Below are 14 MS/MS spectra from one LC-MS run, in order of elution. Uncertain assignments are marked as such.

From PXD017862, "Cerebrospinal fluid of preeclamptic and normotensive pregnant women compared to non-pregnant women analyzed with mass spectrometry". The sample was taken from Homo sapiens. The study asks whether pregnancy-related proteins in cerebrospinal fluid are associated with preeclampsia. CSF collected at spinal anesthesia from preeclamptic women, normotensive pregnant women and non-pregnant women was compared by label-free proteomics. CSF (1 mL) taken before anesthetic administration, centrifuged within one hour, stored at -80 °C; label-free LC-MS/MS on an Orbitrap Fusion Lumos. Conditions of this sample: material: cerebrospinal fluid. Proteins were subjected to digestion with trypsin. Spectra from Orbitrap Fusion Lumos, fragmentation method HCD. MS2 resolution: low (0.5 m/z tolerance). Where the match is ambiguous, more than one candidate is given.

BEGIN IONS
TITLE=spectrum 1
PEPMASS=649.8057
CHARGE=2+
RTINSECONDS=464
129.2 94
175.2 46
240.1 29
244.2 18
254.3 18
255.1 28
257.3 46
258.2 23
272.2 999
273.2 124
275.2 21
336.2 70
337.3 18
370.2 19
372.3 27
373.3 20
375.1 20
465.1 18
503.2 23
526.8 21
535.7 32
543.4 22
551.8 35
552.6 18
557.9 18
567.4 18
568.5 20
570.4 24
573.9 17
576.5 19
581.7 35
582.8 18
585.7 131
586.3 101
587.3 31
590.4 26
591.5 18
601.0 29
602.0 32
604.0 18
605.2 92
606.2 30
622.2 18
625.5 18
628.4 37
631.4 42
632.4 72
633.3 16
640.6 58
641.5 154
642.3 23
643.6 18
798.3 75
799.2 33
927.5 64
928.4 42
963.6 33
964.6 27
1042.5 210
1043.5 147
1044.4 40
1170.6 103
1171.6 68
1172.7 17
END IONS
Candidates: not identified

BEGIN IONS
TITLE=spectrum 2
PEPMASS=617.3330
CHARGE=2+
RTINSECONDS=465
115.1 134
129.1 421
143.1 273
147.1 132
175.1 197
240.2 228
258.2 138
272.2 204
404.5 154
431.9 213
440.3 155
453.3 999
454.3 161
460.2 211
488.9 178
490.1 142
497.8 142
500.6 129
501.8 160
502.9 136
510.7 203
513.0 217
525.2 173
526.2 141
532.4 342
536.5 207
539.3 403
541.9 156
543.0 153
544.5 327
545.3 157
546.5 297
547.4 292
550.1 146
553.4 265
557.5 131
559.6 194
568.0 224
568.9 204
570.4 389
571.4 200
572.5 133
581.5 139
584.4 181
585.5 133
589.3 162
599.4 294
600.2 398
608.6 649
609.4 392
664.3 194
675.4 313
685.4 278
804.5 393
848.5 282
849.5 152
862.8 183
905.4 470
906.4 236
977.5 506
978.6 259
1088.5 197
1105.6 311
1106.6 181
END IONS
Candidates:
  KQEYN(deam)GKIPR	0.99
Cleavages seen: 7 of 9; Source protein: Semaphorin-7A (SEMA7A, O75326)
Ions assigned: 608.6: precursor-18^2, 977.5: y(8), 570.4: y(5), 1105.6: y(9), 848.5: y(7), 685.4: y(6), 553.4: y(9)^2 or y(5)-17, 978.6: y(8) isotope, 272.2: y(2), 1088.5: y(9)-17, 175.1: y(1), 664.3: b(5), 1106.6: y(9) isotope, 849.5: y(7) isotope

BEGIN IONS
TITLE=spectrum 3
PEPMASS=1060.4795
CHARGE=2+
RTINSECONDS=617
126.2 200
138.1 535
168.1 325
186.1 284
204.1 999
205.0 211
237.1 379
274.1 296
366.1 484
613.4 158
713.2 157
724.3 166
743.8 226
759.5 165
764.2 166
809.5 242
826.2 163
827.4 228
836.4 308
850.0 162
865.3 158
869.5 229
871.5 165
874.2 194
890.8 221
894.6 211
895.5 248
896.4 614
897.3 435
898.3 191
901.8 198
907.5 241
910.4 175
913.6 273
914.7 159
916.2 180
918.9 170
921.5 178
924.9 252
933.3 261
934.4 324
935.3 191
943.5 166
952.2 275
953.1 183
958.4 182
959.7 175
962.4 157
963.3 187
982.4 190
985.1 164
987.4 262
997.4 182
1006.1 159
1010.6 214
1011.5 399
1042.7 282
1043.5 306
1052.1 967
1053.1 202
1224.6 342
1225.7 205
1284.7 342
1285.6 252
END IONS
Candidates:
  VHENENIGTTEPGEHQ(deam)EAK	0.70
Ions assigned: 896.4: y(8), 366.1: b(3), 897.3: y(8) isotope, 237.1: b(2), 1224.6: b(11), 1284.7: y(12), 836.4: b(7), 987.4: b(18)^2, 1285.6: y(12) isotope, 1225.7: b(11) isotope, 724.3: y(6)-18, 865.3: a(8), 613.4: y(5)

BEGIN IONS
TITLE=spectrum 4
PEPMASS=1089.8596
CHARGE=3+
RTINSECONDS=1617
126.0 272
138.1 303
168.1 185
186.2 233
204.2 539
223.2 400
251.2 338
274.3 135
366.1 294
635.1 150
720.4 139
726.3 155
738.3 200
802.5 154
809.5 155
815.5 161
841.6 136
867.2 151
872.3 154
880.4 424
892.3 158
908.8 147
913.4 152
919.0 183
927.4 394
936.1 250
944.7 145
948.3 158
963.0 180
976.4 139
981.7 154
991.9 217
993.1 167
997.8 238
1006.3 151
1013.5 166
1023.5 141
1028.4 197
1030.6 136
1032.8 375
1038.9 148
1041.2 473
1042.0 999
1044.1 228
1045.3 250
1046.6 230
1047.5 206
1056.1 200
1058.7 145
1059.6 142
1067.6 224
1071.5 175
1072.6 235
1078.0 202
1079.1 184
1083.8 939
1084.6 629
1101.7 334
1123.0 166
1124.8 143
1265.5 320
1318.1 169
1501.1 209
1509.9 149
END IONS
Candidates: unassigned

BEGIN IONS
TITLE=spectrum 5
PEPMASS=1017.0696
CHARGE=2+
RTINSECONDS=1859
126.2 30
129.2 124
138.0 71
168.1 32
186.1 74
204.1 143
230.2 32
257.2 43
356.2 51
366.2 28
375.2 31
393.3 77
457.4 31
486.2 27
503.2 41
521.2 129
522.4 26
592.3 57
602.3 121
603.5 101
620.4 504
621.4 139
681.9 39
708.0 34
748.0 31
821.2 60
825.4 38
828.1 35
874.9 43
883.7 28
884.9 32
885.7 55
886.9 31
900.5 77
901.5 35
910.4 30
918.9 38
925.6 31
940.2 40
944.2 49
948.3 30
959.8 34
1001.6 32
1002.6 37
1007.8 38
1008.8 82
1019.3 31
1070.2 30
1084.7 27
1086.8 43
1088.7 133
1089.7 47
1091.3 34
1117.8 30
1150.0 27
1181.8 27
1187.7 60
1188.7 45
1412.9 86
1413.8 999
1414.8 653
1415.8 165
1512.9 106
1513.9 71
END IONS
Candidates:
  YTKKVPQ(deam)VSTPTLVEVSR	0.85
Cleavages seen: 7 of 17; Source protein: Albumin (ALB, P02768)
Ions assigned: 1413.8: y(13), 1414.8: y(13) isotope, 620.4: b(5), 621.4: b(5) isotope, 1088.7: y(10), 521.2: b(4), 602.3: b(5)-18, 1512.9: y(14), 900.5: y(8), 393.3: b(3), 1513.9: y(14) isotope, 821.2: y(15)^2, 1187.7: y(11), 592.3: a(5), 1089.7: y(10) isotope, 1188.7: y(11) isotope, 901.5: y(8) isotope, 1001.6: y(9), 375.2: b(3)-18, 522.4: b(4) isotope

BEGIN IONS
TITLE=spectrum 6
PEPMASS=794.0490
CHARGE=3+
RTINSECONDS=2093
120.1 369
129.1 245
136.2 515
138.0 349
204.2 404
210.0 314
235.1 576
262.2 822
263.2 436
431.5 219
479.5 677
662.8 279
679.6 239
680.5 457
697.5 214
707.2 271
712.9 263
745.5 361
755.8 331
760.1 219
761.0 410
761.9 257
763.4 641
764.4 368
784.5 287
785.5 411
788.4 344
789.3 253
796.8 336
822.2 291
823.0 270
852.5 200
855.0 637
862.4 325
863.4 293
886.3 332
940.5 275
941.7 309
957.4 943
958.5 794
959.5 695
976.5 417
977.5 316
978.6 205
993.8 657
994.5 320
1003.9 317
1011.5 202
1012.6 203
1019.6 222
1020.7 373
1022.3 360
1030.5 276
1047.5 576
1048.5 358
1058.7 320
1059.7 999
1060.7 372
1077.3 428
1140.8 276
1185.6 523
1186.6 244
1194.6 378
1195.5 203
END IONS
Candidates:
  VYMSQKGDLYFANVEEKDSR via the M+1 peak	0.98
Cleavages seen: 11 of 19; Source protein: Neural cell adhesion molecule L1-like protein (CHL1, O00533)
Ions assigned: 1059.7: b(18)^2, 262.2: y(2), 993.8: y(17)^2, 763.4: y(6), 1047.5: y(9), 235.1: a(2), 1185.6: b(10), 136.2: immonium Y, 976.5: y(8), 761.0: y(19)^3, 1194.6: y(10), 120.1: immonium F, 764.4: y(6) isotope, 1048.5: y(9) isotope, 886.3: y(15)^2, 862.4: y(7), 977.5: y(8) isotope, 822.2: y(14)^2, 784.5: y(13)-18^2, 1030.5: y(9)-17, 1140.8: y(19)^2, 1186.6: b(10) isotope, 679.6: y(11)^2, 1195.5: y(10) isotope

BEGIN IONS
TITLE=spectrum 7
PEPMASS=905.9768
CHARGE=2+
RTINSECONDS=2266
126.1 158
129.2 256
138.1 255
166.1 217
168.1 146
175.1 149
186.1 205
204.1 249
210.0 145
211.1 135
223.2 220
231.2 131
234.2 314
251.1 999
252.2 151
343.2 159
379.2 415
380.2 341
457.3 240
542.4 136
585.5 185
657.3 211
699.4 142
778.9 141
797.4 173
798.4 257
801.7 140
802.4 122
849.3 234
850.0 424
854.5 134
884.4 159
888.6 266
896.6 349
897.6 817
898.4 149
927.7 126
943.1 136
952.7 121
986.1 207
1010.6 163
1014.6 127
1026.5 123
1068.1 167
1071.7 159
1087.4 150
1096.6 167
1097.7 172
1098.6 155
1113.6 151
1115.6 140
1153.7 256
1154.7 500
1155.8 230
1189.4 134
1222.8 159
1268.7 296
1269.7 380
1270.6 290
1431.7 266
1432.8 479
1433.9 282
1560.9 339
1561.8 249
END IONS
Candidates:
  LHQYDGSIVVIQ(deam)NPAR	0.75
Ions assigned: 251.1: b(2), 897.6: y(8), 1154.7: y(11), 1432.8: y(13), 379.2: b(3), 1269.7: y(12), 1560.9: y(14), 1270.6: y(12) isotope, 1433.9: y(13) isotope, 798.4: y(7), 1561.8: y(14) isotope, 457.3: y(4), 1155.8: y(11) isotope, 223.2: a(2), 657.3: b(5), 1097.7: y(10), 1010.6: y(9), 343.2: y(3), 898.4: y(8) isotope, 175.1: y(1), 699.4: y(6), 542.4: b(4)

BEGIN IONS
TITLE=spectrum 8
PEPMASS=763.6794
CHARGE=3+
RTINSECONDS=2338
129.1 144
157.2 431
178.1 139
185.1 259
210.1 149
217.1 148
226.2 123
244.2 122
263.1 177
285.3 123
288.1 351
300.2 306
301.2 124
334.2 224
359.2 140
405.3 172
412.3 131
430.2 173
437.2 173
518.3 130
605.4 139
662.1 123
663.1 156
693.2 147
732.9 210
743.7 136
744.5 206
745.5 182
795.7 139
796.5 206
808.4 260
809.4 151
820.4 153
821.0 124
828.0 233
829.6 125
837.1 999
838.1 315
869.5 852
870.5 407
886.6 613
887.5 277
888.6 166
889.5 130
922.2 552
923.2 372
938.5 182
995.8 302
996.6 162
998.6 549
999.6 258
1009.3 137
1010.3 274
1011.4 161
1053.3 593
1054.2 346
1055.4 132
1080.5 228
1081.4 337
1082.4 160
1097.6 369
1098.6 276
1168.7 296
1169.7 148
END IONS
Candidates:
  ALDFAVGEYNKASN(deam)DMYHSR	0.75
Ions assigned: 837.1: y(14)^2, 886.6: y(15)^2, 1053.3: y(18)^2, 922.2: y(16)^2, 157.2: a(2) or y(1)-18, 1081.4: y(9), 300.2: b(3), 995.8: y(17)^2, 1010.3: y(8), 808.4: y(13)^2 or y(6), 185.1: b(2), 1080.5: b(10), 1011.4: y(8) isotope, 1082.4: y(9) isotope, 693.2: y(5), 605.4: y(10)^2, 743.7: y(12)^2, 518.3: b(5), 662.1: y(11)^2

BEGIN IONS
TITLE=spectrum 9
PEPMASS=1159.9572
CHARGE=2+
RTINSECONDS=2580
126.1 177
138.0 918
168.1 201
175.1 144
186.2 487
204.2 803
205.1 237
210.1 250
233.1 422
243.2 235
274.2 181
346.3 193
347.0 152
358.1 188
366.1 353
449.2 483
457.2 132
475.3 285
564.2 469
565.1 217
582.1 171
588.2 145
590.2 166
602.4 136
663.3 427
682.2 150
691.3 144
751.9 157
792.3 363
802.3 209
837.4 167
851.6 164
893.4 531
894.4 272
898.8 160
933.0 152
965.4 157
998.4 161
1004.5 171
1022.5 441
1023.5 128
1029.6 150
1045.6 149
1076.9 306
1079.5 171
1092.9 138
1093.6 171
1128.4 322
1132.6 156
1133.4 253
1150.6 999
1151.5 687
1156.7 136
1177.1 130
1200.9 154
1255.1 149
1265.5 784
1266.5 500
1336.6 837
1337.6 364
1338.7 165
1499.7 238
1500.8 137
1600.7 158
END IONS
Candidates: no confident match

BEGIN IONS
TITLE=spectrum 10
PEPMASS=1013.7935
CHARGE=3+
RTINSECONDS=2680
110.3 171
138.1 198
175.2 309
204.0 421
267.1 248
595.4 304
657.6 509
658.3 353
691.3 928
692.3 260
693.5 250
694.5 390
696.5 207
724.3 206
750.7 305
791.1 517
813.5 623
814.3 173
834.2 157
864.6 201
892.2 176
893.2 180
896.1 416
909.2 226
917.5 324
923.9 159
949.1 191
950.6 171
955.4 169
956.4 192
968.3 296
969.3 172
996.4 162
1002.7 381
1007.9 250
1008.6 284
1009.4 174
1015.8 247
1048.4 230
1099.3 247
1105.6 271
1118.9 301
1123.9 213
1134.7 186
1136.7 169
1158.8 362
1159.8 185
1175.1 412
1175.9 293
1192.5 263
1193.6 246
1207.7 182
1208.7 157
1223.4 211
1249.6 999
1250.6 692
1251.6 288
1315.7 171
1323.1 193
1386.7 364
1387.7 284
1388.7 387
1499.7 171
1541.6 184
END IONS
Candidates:
  HQ(deam)EAQEAC(cam)SSQGLILHGSGMLLPC(cam)GSDR	0.85
  HQEAQ(deam)EAC(cam)SSQGLILHGSGMLLPC(cam)GSDR	0.10
Cleavages seen: 16 of 27; Source protein: Amyloid beta precursor like protein 1 (APLP1, P51693)
Ions assigned for the leading candidate: 1249.6: y(12), 691.3: y(6), 1250.6: y(12) isotope, 896.1: b(16)^2, 1175.1: b(22)^2, 1386.7: y(13), 1158.8: y(22)^2, 917.5: y(8), 175.2: y(1), 750.7: y(14)^2, 595.4: b(5), 1118.9: b(21)^2, 968.3: b(18)^2 or y(27)^3, 1387.7: y(13) isotope, 1105.6: y(10), 1192.5: y(11), 692.3: y(6) isotope, 1007.9: precursor-18^3, 267.1: b(2), 1193.6: y(11) isotope, 1048.4: y(9), 1223.4: y(23)^2 or b(23)^2, 724.3: b(6), 956.4: y(18)^2, 892.2: y(17)^2, 1499.7: y(14), 955.4: b(8), 996.4: b(19)^2

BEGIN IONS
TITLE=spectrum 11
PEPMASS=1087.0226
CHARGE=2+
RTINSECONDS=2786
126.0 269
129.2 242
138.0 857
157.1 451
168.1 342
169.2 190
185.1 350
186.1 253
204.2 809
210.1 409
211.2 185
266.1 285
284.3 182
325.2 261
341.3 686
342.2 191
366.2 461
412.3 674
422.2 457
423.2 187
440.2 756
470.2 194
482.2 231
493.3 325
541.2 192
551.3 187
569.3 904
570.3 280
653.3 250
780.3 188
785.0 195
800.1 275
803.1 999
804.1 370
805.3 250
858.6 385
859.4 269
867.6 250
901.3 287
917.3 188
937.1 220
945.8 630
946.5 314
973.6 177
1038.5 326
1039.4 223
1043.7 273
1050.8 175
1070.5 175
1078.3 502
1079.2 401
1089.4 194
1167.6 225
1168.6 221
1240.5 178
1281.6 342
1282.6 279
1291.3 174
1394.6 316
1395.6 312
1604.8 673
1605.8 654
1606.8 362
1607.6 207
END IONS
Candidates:
  SPVGVQ(deam)PILNEHTFC(cam)AGMSK	0.98
Cleavages seen: 14 of 19; Source protein: Haptoglobin (HP, P00738)
Ions assigned: 803.1: y(14)^2, 569.3: b(6), 440.2: b(5), 341.3: b(4), 412.3: a(5), 1604.8: y(14), 1605.8: y(14) isotope, 945.8: y(17)^2, 1078.3: precursor-18^2, 422.2: y(4), 157.1: a(2), 185.1: b(2), 1281.6: y(11), 1038.5: y(9), 493.3: y(5), 1394.6: y(12), 1395.6: y(12) isotope, 901.3: y(8), 266.1: b(3)-18, 570.3: b(6) isotope, 1282.6: y(11) isotope, 1043.7: y(19)^2, 653.3: y(6), 867.6: y(15)^2 or b(16)-18^2, 129.2: y(1)-18, 1167.6: y(10), 1039.4: y(9) isotope, 917.3: y(16)^2, 551.3: b(6)-18, 284.3: b(3)

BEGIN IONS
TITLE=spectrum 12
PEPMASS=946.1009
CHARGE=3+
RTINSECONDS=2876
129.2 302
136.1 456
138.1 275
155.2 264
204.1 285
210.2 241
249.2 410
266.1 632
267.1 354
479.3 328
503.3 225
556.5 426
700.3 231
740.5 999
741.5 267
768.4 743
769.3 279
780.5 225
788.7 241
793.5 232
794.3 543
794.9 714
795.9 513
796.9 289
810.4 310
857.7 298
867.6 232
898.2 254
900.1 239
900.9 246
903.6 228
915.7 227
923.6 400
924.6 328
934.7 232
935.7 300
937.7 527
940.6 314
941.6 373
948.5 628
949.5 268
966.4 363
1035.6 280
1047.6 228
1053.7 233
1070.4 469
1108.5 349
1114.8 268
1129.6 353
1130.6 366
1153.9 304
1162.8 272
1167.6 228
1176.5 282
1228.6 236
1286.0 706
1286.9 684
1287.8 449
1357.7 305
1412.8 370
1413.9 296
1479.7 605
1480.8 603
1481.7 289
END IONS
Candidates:
  HQPQ(deam)EFPTYVEPTNDEIC(cam)EAFRK	0.60
  HQ(deam)PQEFPTYVEPTNDEIC(cam)EAFRK	0.25
Ions assigned for the leading candidate: 740.5: y(12)^2, 768.4: b(6), 1286.0: y(21)^2, 266.1: b(2), 948.5: b(8)-18 or b(16)-18^2, 1479.7: y(12), 1480.8: y(12) isotope, 136.1: immonium Y, 923.6: y(7), 966.4: b(8), 1129.6: b(9), 1108.5: y(18)^2, 810.4: y(6), 1357.7: b(11), 129.2: y(1)-18, 935.7: y(15)^2, 769.3: b(6) isotope, 1228.6: b(10), 793.5: y(6)-17, 1167.6: y(9), 503.3: y(4)-18

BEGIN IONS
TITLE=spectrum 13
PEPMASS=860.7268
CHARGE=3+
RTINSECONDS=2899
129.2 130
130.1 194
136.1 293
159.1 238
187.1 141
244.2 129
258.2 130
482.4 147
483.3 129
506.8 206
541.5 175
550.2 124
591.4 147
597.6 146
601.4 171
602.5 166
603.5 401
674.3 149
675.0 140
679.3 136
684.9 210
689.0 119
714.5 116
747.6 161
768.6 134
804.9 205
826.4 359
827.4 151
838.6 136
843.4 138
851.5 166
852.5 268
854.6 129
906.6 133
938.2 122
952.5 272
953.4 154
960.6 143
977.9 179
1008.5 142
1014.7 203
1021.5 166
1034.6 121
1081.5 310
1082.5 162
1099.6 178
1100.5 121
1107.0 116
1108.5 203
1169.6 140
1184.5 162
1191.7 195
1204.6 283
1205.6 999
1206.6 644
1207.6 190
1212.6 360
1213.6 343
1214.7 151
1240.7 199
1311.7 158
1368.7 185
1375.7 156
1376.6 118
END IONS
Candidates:
  ERADEPQWSLYPSDSQ(deam)VSEEVK	0.85
Cleavages seen: 10 of 21; Source protein: Secretogranin-1 (CHGB, P05060)
Ions assigned: 1205.6: y(11), 1206.6: y(11) isotope, 603.5: y(11)^2, 1212.6: b(10), 826.4: b(7), 1213.6: b(10) isotope, 1081.5: b(9)-18, 136.1: immonium Y, 159.1: immonium W, 684.9: y(12)^2, 506.8: b(8)^2, 1108.5: y(10), 1368.7: y(12), 1099.6: b(9), 601.4: b(5), 1021.5: y(9), 1375.7: b(11), 827.4: b(7) isotope, 591.4: y(5), 679.3: b(11)-18^2, 906.6: y(8), 258.2: a(2), 550.2: b(9)^2, 1100.5: b(9) isotope, 1376.6: b(11) isotope

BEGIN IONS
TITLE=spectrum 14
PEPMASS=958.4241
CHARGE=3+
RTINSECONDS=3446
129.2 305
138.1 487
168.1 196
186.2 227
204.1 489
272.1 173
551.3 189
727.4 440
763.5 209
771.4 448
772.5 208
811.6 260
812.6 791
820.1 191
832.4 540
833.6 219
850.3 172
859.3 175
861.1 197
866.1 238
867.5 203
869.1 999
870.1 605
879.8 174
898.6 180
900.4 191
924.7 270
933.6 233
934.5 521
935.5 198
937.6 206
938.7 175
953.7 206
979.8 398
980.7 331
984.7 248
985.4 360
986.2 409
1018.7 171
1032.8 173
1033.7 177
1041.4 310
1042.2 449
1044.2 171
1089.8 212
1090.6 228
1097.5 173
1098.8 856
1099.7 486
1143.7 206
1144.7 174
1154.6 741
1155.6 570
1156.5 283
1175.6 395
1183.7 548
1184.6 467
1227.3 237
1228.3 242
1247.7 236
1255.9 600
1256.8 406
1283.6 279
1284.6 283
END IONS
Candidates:
  LCM(ox)GSGLNLCEPNNKEGYYGYTGAFR	0.99
Cleavages seen: 15 of 25; Source protein: Serotransferrin (TF, P02787)
Ions assigned: 869.1: y(15)^2, 1098.8: y(19)^2, 1154.6: y(10), 1255.9: y(23)^2, 1155.6: y(10) isotope, 1183.7: y(21)^2, 934.5: y(8), 771.4: y(7), 985.4: y(17)^2, 1041.4: y(18)^2, 1284.6: y(11) isotope, 1283.6: y(11), 924.7: y(16)-18^2, 811.6: y(14)-18^2, 1227.3: y(22)^2, 933.6: y(16)^2, 763.5: y(13)^2, 772.5: y(7) isotope, 935.5: y(8) isotope, 551.3: y(5), 1097.5: y(9)